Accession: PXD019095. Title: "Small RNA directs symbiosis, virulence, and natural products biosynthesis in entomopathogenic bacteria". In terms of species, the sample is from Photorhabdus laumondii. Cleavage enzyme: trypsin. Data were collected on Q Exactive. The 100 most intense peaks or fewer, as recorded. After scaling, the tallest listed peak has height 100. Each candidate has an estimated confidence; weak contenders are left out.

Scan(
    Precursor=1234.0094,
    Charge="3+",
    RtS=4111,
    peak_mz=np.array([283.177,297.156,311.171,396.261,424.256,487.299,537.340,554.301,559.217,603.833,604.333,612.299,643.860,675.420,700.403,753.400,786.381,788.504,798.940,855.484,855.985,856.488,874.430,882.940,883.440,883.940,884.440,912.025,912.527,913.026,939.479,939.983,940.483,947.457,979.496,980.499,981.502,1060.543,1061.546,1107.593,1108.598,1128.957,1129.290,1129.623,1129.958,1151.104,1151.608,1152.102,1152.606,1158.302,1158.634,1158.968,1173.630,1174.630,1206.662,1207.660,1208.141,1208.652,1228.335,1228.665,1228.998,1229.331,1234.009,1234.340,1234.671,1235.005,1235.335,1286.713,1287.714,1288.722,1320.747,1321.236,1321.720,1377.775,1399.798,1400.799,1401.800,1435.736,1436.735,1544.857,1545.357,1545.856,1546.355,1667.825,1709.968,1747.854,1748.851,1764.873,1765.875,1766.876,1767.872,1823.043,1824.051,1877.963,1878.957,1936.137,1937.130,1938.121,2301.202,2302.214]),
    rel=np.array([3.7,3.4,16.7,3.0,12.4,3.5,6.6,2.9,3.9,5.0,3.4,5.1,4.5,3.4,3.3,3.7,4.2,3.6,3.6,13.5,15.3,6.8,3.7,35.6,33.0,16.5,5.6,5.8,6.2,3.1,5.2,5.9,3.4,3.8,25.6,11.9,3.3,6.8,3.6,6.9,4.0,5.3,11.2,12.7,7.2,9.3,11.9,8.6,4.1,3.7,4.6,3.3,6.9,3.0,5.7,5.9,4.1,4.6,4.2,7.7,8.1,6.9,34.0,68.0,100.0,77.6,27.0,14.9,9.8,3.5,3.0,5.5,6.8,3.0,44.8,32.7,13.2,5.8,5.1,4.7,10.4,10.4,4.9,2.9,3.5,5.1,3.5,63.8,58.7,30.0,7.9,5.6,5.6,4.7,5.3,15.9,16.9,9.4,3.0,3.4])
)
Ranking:
1) DISPQAPTHILIIPNVLIPTMNDVKPEHEAALGR (confidence 0.90)
Mass error: +6.6 ppm
Explained intensity: 94%
Bonds covered: 17 of 33
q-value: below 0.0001
Taxon: Photorhabdus laumondii
Precursor neutral mass: 3699.006 Da
Order not fixed by the main ion series: D1-S3, P4-A6, P7-H9, P14-V16, T20-M21, N22-D23, P26-E27, H28-E29, A30-R34
What each peak is:
297.156 → int(PQA)
311.171 → int(PNV)
424.256 → int(IPNV)
487.299 → y5+
537.340 → int(PNVLI)
554.301 → y10++
559.217 → int(PTMND)
603.833 → y11++
604.333 → y11++ isotope
612.299 → b6+
643.860 → b12++
675.420 → int(PTHILI)
700.403 → b13++
753.400 → y7+
855.484 → b16++
855.985 → b16++ isotope
856.488 → b16++ 2nd isotope
874.430 → y16-NH3++
882.940 → y16++
883.440 → y16++ isotope
883.940 → y16++ 2nd isotope
884.440 → y16++ 3rd isotope
912.025 → b17++
912.527 → b17++ isotope
913.026 → b17++ 2nd isotope
939.479 → y17++
939.983 → y17++ isotope
940.483 → y17++ 2nd isotope
947.457 → b9+
979.496 → y9+
980.499 → y9+ isotope
981.502 → y9+ 2nd isotope
1060.543 → b10+
1061.546 → b10+ isotope
1107.593 → y10+
1108.598 → y10+ isotope
1128.957 → y31+++
1129.290 → y31+++ isotope
1129.623 → y31+++ 2nd isotope
1129.958 → y31+++ 3rd isotope
1151.104 → y21++
1151.608 → y21++ isotope
1152.102 → y21++ 2nd isotope
1152.606 → y21++ 3rd isotope
1173.630 → b11+
1174.630 → b11+ isotope
1206.662 → y11+
1207.660 → y22++
1228.335 → prec-NH3+++
1228.665 → prec-NH3+++ isotope
1228.998 → prec-NH3+++ 2nd isotope
1229.331 → prec-NH3+++ 3rd isotope
1234.009 → prec+++
1234.340 → prec+++ isotope
1234.671 → prec+++ 2nd isotope
1235.005 → prec+++ 3rd isotope
1286.713 → b12+
1287.714 → b12+ isotope
1288.722 → b12+ 2nd isotope
1320.747 → y24++
1321.236 → y24++ isotope
1321.720 → y24++ 2nd isotope
1399.798 → b13+
1400.799 → b13+ isotope
1401.800 → b13+ 2nd isotope
1435.736 → y13+
1436.735 → y13+ isotope
1544.857 → y28++
1545.357 → y28++ isotope
1545.856 → y28++ 2nd isotope
1546.355 → y28++ 3rd isotope
1667.825 → y15+
1709.968 → b16+
1747.854 → y16-NH3+
1748.851 → y16-NH3+ isotope
1764.873 → y16+
1765.875 → y16+ isotope
1766.876 → y16+ 2nd isotope
1767.872 → y16+ 3rd isotope
1823.043 → b17+
1824.051 → b17+ isotope
1877.963 → y17+
1878.957 → y17+ isotope
1936.137 → b18+
1937.130 → b18+ isotope
1938.121 → b18+ 2nd isotope
2301.202 → y21+
2302.214 → y21+ isotope